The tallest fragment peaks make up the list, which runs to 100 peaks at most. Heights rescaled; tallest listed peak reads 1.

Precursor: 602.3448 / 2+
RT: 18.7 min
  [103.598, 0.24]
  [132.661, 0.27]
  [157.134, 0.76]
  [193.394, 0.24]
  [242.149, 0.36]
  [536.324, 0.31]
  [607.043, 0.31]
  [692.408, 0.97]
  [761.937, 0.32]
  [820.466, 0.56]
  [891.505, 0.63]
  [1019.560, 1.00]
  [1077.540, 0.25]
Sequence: AIGAAQGVVYVR
Confidence: firm, 99%
Formula: C54H90N16O15
Explained intensity: 74%
Cleavages seen: 6 of 11
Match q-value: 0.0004
Protein match: NADH-quinone oxidoreductase subunit NuoF (CPZ25_006595, A0A4P9C6A1)
Position in protein: 215-226
Observed mass: 1202.675 Da
Peak labels: 157.134 -> a2 | 242.149 -> b3 | 536.324 -> y4 | 692.408 -> y6 | 820.466 -> y7 | 891.505 -> y8 | 1019.560 -> y10

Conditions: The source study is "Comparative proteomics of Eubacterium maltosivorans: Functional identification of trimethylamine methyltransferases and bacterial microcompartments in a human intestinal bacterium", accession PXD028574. The sample derives from Eubacterium maltosivorans. Recorded for this sample: material: cells; medium: basal medium with 2.5 g/L peptone and 2.5 g/L yeast extract; treatment: betaine; dose: 20 mM; time: late exponential phase. Enzymatic digestion was performed using trypsin. Mass spectrometer: Orbitrap Exploris 480. Fragmentation method: HCD.